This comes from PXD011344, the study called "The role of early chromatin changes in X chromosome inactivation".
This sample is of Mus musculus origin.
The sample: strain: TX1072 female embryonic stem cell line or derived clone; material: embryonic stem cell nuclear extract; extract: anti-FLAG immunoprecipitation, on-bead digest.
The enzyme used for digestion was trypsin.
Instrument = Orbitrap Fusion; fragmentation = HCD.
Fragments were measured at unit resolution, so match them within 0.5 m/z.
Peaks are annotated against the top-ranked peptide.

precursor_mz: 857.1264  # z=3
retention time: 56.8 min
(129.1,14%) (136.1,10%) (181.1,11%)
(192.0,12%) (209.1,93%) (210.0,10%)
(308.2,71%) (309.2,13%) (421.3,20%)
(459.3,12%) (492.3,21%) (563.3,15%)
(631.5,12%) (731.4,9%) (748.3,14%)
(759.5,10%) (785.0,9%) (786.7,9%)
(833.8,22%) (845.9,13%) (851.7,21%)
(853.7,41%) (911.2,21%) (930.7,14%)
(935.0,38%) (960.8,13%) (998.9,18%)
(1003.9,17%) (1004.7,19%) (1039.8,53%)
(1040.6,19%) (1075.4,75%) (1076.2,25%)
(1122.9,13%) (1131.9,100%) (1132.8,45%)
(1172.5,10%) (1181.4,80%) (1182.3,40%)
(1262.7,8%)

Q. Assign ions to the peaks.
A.
459.3,y_4
631.5,y_6 +GD
759.5,y_7 +K
1262.7,y_11
911.2,y_16²⁺
960.8,y_17²⁺ +V
1003.9,y_18²⁺ +S
1039.8,y_19²⁺ +A
1075.4,y_20²⁺ +A
1131.9,y_21²⁺ +L
1181.4,y_22²⁺ +V
833.8,y_23³⁺ +H
209.1,b_2 +AH
308.2,b_3 +V
421.3,b_4 +L
492.3,b_5 +A
563.3,b_6 +A
998.9,b_19²⁺
129.1,y_1-H2O
731.4,b_8-H2O
181.1,a_2
785.0,b_15²⁺ or b_22³⁺

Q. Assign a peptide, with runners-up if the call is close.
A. AHVLAASVEQATENFLEKGDKIAK (confident, 99%)